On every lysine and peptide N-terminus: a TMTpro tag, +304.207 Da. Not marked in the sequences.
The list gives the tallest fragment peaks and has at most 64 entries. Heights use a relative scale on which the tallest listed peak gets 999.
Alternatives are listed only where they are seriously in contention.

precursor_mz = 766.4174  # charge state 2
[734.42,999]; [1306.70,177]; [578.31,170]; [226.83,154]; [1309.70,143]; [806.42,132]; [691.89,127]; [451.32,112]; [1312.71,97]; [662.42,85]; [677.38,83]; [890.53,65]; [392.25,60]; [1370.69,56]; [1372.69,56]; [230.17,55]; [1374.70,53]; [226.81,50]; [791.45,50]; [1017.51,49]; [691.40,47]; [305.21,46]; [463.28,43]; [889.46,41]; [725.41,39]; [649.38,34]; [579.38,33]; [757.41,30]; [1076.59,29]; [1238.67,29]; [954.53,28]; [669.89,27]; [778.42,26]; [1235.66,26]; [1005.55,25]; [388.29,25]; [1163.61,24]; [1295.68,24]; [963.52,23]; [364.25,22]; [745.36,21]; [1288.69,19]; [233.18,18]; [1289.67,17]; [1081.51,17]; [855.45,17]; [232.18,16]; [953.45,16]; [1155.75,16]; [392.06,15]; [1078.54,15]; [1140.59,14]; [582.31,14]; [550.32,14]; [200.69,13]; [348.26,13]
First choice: SADVEM(ox)QK (0.99)
Mods: oxidation on M6; Precursor error: -0.4 ppm; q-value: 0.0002; Observed mass: 1530.820 Da
Assignments: [(734.42, "parent-CH4SO++"), (578.31, "b_3"), (806.42, "b_5"), (451.32, "y_1"), (662.42, "y_3-CH4SO"), (677.38, "b_4"), (392.25, "b_1"), (791.45, "y_4-CH4SO"), (1017.51, "b_7-CH4SO"), (305.21, "whole tag"), (463.28, "b_2"), (889.46, "b_6-CH4SO"), (649.38, "a_4"), (579.38, "y_2"), (757.41, "parent-H2O++"), (1076.59, "y_7-CH4SO"), (954.53, "y_5"), (778.42, "a_5"), (1005.55, "y_6-CH4SO"), (364.25, "a_1"), (1081.51, "b_7"), (855.45, "y_4"), (953.45, "b_6"), (1140.59, "y_7"), (550.32, "a_3")]

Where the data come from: Species: Bdellovibrio bacteriovorus HD100. Sample details: strain: HD100 and K-12 MG1655; material: cell pellet; genotype: wild type; medium: Ca/HEPES buffer. Proteolytic enzyme: trypsin. Instrument: Orbitrap Fusion Lumos.